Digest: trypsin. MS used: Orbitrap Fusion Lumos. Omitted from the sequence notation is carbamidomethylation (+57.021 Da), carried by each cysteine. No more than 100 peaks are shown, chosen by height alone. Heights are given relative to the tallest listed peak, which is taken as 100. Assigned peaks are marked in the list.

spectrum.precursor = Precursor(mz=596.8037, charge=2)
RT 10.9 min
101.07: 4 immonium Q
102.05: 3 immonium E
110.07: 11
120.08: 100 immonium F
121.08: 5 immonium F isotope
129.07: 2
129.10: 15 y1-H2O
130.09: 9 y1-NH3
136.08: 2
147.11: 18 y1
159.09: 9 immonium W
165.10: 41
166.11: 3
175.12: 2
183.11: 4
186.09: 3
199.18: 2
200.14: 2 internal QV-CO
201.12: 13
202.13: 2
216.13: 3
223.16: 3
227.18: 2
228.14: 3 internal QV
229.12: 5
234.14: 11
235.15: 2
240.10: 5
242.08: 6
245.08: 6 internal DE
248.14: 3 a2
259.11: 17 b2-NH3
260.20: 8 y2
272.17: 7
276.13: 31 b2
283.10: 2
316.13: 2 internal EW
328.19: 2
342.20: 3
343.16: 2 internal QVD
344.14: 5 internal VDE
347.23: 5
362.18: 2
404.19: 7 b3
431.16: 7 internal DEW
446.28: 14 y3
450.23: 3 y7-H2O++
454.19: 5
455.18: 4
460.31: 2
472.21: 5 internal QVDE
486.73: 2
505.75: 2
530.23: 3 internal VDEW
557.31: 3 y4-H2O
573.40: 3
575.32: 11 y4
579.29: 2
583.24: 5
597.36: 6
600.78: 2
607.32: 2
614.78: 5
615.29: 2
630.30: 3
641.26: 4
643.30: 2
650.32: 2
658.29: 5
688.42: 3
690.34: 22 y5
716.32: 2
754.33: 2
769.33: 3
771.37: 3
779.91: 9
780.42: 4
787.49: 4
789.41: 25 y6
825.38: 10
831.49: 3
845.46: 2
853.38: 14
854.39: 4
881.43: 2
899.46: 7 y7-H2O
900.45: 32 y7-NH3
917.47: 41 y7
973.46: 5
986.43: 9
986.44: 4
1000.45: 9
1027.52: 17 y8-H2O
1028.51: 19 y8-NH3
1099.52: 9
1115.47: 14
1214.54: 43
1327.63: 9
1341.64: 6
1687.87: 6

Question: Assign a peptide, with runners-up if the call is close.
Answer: FQQVDEWLK [very high, 99%]